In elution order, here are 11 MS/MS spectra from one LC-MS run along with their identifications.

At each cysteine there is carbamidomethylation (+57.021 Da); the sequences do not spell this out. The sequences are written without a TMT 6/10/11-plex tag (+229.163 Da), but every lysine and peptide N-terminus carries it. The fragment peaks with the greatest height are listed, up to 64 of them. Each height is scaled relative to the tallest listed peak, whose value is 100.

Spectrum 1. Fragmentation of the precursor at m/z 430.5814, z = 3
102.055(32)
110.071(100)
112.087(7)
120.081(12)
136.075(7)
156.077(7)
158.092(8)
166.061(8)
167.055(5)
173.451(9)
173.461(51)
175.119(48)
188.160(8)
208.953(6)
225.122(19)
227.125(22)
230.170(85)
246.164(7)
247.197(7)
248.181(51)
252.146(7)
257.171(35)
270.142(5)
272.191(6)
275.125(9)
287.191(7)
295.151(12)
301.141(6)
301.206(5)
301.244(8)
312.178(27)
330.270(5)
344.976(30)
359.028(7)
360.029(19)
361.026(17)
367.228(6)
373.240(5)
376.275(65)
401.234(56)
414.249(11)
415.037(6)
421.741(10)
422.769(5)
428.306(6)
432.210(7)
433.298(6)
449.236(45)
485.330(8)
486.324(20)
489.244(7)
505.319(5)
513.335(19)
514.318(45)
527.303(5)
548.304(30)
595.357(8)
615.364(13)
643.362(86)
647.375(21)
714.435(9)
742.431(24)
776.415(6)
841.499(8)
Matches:
1. GNLEVVHHR (near certain)
Peak identities: 102.055 immonium E | 110.071 immonium H | 112.087 immonium R-17 | 158.092 y1-17 | 175.119 y1 | 225.122 y3^2 | 230.170 cleaved tag | 275.125 int HH | 287.191 b1 | 295.151 y2-17 | 312.178 y2 | 373.240 a2 | 401.234 b2 | 432.210 y3-17 | 449.236 y3 | 486.324 a3 | 514.318 b3 | 548.304 y4 | 615.364 a4 | 643.362 b4 | 647.375 y5 | 714.435 a5 | 742.431 b5 | 776.415 y6 | 841.499 b6

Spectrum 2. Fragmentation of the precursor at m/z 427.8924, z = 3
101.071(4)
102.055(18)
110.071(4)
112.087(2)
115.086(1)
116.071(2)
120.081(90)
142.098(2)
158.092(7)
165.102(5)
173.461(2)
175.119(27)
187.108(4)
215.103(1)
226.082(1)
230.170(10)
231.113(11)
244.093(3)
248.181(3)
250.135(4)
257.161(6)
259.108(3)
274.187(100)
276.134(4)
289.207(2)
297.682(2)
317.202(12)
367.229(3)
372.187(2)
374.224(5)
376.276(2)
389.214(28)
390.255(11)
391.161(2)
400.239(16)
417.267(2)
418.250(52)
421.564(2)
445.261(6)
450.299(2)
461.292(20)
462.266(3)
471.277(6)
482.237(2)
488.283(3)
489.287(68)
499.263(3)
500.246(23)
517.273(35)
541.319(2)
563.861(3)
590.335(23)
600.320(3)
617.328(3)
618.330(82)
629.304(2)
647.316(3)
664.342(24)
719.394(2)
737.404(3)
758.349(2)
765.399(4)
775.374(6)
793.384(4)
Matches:
1. STAEFQDVR (near certain)
Peak identities: 101.071 immonium Q | 102.055 immonium E | 112.087 immonium R-17 | 120.081 immonium F | 158.092 y1-17 | 175.119 y1 | 187.108 int DV-28 | 215.103 int DV | 230.170 cleaved tag | 244.093 int QD | 250.135 y4-18^2 | 257.161 y2-17 | 274.187 y2 | 276.134 int FQ | 289.207 a1 | 317.202 b1 | 372.187 y3-17 | 389.214 y3 | 390.255 a2 | 391.161 int FQD | 400.239 b2-18 | 418.250 b2 | 461.292 a3 | 471.277 b3-18 | 489.287 b3 | 499.263 y4-18 | 500.246 y4-17 | 517.273 y4 | 590.335 a4 | 600.320 b4-18 | 618.330 b4 | 647.316 y5-17 | 664.342 y5 | 737.404 a5 | 765.399 b5 | 775.374 y6-18 | 793.384 y6

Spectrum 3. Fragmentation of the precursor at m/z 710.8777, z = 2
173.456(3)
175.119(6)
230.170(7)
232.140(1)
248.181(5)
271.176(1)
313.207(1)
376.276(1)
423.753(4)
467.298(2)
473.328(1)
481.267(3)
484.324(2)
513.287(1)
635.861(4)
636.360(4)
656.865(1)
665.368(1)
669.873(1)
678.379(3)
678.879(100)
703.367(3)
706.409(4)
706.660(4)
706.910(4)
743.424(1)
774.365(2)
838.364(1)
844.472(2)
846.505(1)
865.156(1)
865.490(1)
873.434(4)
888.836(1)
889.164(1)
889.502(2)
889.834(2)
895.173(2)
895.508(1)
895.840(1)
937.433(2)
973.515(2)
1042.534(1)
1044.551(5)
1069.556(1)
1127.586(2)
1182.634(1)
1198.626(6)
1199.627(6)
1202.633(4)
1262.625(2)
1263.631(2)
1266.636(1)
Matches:
1. M[+15.9949]AETCVPVLR (very likely)
Peak identities: 175.119 y1 | 230.170 cleaved tag | 271.176 y2-17 | 467.298 y4-17 | 484.324 y4 | 513.287 b3-64 | 678.879 prec-64^2 | 743.424 y6 | 774.365 b5-64 | 838.364 b5 | 844.472 y7 | 873.434 b6-64 | 937.433 b6 | 973.515 y8 | 1044.551 y9 | 1069.556 b8-64 | 1182.634 b9-64

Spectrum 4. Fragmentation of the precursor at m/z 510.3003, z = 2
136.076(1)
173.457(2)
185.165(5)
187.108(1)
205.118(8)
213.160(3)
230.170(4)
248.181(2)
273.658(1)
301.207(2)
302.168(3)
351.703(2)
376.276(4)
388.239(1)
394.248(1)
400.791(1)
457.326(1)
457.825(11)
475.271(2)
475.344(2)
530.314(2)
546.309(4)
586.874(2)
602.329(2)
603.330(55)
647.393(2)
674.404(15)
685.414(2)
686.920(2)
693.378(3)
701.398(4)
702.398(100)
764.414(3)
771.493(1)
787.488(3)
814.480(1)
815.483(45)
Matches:
1. ASSAGVLVS (near certain)
Peak identities: 185.165 int VL-28 | 187.108 y2-18 | 205.118 y2 | 213.160 int VL | 230.170 cleaved tag | 301.207 b1 | 388.239 b2 | 475.271 b3 | 546.309 b4 | 603.330 b5 | 674.404 a6 | 702.398 b6 | 787.488 a7 | 815.483 b7

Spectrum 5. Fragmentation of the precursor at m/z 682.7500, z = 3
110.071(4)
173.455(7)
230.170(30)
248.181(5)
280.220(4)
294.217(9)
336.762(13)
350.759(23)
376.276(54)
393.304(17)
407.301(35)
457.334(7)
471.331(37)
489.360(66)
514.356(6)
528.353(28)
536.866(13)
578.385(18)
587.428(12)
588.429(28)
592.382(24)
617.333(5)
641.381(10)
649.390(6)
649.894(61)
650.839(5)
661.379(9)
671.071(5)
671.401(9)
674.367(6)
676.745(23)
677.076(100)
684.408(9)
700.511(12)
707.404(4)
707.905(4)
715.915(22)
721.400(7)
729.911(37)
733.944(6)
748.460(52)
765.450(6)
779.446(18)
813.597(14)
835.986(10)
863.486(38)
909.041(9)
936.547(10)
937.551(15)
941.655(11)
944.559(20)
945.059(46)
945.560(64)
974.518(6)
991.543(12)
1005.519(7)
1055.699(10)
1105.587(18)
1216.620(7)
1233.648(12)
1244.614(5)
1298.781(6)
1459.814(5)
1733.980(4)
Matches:
1. KLIQNQDCVLK (near certain)
Peak identities: 230.170 cleaved tag | 294.217 b1^2 | 350.759 b2^2 | 376.276 y1 | 407.301 b3^2 | 471.331 b4^2 | 489.360 y2 | 528.353 b5^2 | 587.428 b1 | 588.429 y3 | 592.382 b6^2 | 617.333 y8^2 | 641.381 b7-17^2 | 649.894 b7^2 | 676.745 prec-18^3 | 677.076 prec-17^3 | 700.511 b2 | 721.400 b8-17^2 | 729.911 b8^2 | 748.460 y4 | 779.446 b9^2 | 813.597 b3 | 835.986 b10^2 | 863.486 y5 | 941.655 b4 | 974.518 y6-17 | 991.543 y6 | 1055.699 b5 | 1105.587 y7 | 1216.620 y8-17 | 1233.648 y8 | 1298.781 b7 | 1459.814 y10

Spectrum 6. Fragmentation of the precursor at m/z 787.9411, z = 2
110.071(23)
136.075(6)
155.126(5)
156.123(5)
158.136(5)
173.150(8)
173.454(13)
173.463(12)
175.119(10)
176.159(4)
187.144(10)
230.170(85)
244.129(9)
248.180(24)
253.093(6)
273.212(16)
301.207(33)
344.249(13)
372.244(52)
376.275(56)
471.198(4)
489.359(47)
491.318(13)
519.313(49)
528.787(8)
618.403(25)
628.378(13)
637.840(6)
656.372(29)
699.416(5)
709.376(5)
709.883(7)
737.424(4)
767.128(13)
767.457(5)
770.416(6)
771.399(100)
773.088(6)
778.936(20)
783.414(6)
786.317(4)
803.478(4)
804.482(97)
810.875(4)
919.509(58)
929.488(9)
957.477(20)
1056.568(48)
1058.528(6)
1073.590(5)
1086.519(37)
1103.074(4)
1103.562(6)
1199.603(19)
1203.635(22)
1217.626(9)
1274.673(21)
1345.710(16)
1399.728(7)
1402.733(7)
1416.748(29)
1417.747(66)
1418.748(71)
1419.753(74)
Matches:
1. AAFHDWELK (near certain)
Peak identities: 110.071 immonium H | 230.170 cleaved tag | 253.093 int HD | 273.212 a1 | 301.207 b1 | 344.249 a2 | 372.244 b2 | 376.275 y1 | 471.198 int AFHD | 489.359 y2 | 491.318 a3 | 519.313 b3 | 528.787 y6^2 | 618.403 y3 | 628.378 a4 | 637.840 y8^2 | 656.372 b4 | 771.399 b5 | 778.936 prec-18^2 | 804.482 y4 | 919.509 y5 | 929.488 a6 | 957.477 b6 | 1056.568 y6 | 1058.528 a7 | 1086.519 b7 | 1199.603 b8 | 1203.635 y7 | 1274.673 y8

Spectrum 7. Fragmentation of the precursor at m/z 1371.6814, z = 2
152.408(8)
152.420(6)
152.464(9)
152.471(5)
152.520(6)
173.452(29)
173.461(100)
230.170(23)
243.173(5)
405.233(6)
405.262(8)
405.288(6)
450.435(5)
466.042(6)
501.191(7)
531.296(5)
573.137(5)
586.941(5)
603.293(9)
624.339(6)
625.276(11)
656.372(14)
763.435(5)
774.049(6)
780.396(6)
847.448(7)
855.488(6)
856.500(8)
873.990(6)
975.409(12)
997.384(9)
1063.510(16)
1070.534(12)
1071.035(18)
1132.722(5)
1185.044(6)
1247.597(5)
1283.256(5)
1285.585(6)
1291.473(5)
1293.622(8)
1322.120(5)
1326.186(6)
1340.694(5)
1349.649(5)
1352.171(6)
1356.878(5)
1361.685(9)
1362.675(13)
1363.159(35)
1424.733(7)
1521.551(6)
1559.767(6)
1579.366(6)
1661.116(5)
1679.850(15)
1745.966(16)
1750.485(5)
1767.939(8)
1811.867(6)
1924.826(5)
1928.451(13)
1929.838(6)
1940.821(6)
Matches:
1. EATNTTSEPSAPSQDLLDLSPSPR (very likely)
Peak identities: 230.170 cleaved tag | 531.296 b3 | 656.372 y6 | 1063.510 b8 | 1247.597 b10 | 1362.675 prec-18^2 | 1363.159 prec-17^2 | 1424.733 y13 | 1679.850 y16

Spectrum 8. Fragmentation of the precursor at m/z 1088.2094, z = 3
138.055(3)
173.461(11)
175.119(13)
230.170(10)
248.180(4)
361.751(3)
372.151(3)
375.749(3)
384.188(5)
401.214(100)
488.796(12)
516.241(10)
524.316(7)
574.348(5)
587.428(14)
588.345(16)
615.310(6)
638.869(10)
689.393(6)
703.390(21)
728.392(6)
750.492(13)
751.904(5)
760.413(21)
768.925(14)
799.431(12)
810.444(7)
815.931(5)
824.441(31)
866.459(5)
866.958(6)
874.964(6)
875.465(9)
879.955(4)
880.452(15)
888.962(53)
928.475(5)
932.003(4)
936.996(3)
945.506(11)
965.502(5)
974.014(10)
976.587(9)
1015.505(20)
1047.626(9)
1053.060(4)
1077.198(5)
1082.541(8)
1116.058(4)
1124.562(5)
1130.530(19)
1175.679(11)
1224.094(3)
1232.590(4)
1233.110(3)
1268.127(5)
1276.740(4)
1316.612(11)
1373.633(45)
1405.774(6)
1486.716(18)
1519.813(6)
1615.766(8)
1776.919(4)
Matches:
1. KYPEAQTENQEIGWDSEALVDPER (near certain)
Peak identities: 175.119 y1 | 230.170 cleaved tag | 372.151 int ENQ | 375.749 b2^2 | 384.188 y3-17 | 401.214 y3 | 488.796 b4^2 | 516.241 y4 | 524.316 b5^2 | 587.428 b1 | 588.345 b6^2 | 615.310 y5 | 638.869 b7^2 | 703.390 b8^2 | 728.392 y6 | 750.492 b2 | 751.904 b9-17^2 | 760.413 b9^2 | 799.431 y7 | 815.931 b10-17^2 | 824.441 b10^2 | 879.955 b11-18^2 | 880.452 b11-17^2 | 888.962 b11^2 | 928.475 y8 | 936.996 b12-17^2 | 945.506 b12^2 | 965.502 b13-17^2 | 974.014 b13^2 | 976.587 b4 | 1015.505 y9 | 1047.626 b5 | 1082.541 prec-17^3 | 1116.058 b15-17^2 | 1124.562 b15^2 | 1130.530 y10 | 1175.679 b6 | 1224.094 b17-17^2 | 1268.127 b18^2 | 1276.740 b7 | 1316.612 y11 | 1373.633 y12 | 1405.774 b8 | 1486.716 y13 | 1519.813 b9 | 1615.766 y14 | 1776.919 b11

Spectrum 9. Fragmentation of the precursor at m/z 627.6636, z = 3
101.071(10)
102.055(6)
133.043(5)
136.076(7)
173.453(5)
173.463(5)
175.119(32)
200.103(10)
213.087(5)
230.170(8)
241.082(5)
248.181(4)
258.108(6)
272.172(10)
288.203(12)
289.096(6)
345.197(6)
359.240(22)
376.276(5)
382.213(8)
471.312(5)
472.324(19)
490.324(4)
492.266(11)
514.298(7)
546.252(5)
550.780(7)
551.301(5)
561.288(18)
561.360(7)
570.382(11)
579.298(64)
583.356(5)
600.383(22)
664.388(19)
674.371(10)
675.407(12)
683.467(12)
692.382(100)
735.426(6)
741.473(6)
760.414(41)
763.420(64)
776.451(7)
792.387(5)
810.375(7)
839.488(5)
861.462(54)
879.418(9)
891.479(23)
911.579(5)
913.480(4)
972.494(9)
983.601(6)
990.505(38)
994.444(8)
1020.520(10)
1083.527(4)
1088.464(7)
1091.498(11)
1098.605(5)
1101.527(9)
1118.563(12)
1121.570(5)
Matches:
1. DFSLAQETCQLAIR (near certain)
Peak identities: 101.071 immonium Q | 102.055 immonium E | 133.043 immonium C(cam) | 175.119 y1 | 200.103 int AQ | 230.170 cleaved tag | 258.108 int QE | 288.203 y2 | 289.096 int CQ | 345.197 b1 | 359.240 y3 | 472.324 y4 | 492.266 b2 | 550.780 y9-18^2 | 551.301 a3 | 561.288 b3-18 | 579.298 b3 | 583.356 y5-17 | 600.383 y5 | 664.388 a4 | 674.371 b4-18 | 692.382 b4 | 735.426 a5 | 760.414 y6 | 763.420 b5 | 861.462 y7 | 891.479 b6 | 972.494 y8-18 | 990.505 y8 | 1020.520 b7 | 1101.527 y9-17 | 1118.563 y9 | 1121.570 b8

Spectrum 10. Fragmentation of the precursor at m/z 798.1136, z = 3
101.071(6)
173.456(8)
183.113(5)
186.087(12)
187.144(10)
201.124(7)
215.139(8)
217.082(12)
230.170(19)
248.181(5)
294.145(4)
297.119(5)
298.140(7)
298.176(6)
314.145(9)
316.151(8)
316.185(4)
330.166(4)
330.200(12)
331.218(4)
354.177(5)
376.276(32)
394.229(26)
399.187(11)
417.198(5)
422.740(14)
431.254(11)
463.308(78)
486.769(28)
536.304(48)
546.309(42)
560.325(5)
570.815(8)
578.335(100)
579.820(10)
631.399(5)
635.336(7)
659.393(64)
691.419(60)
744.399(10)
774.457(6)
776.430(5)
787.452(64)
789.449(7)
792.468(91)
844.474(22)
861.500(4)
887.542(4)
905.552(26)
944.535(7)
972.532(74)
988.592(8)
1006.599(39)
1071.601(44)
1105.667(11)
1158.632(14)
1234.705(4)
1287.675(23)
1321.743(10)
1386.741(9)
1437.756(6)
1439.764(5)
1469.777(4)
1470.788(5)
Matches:
1. TSQIQGQVSEVTLTLDSK (near certain)
Peak identities: 101.071 immonium Q | 183.113 int VT-18 | 186.087 int QG | 187.144 int TL-28 | 201.124 int VT | 215.139 int TL | 217.082 int SE | 230.170 cleaved tag | 298.140 int VSE-18 | 298.176 int TLT-18 | 314.145 int QGQ | 316.151 int VSE | 316.185 int TLT | 330.166 int EVT | 331.218 b1 | 376.276 y1 | 417.198 int SEVT | 463.308 y2 | 546.309 b3 | 560.325 y3-18 | 578.335 y3 | 631.399 a4 | 659.393 b4 | 691.419 y4 | 774.457 y5-18 | 787.452 b5 | 792.468 y5 | 844.474 b6 | 887.542 y6-18 | 905.552 y6 | 944.535 a7 | 972.532 b7 | 988.592 y7-18 | 1006.599 y7 | 1071.601 b8 | 1105.667 y8 | 1158.632 b9 | 1234.705 y9 | 1287.675 b10 | 1321.743 y10 | 1386.741 b11 | 1469.777 b12-18 | 1470.788 b12-18 isotope

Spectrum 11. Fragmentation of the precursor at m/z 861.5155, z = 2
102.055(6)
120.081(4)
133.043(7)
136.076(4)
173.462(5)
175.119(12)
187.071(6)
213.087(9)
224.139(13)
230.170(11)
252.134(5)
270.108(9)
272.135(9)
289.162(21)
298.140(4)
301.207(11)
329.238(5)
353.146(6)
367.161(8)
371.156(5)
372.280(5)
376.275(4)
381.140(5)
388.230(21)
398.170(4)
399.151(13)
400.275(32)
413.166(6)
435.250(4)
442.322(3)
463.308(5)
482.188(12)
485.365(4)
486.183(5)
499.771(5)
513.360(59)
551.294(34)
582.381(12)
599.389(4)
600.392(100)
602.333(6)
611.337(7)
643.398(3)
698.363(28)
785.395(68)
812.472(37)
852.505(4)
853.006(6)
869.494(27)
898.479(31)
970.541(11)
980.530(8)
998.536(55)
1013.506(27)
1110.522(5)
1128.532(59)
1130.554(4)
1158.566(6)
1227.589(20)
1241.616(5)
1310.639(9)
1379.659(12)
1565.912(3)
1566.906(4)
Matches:
1. VLNSVQEFISK (very likely)
Peak identities: 102.055 immonium E | 120.081 immonium F | 230.170 cleaved tag | 329.238 b1 | 376.275 y1 | 442.322 b2 | 463.308 y2 | 643.398 b4 | 852.505 y5 | 853.006 prec-17^2

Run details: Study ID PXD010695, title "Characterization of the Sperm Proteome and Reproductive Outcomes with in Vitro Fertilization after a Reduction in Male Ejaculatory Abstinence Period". The specimen is from Homo sapiens. Recorded for this sample: material: sperm from semen; clinical group: normal. The proteins were cleaved with trypsin. MS2 spectra: HCD, acquired on Orbitrap Fusion.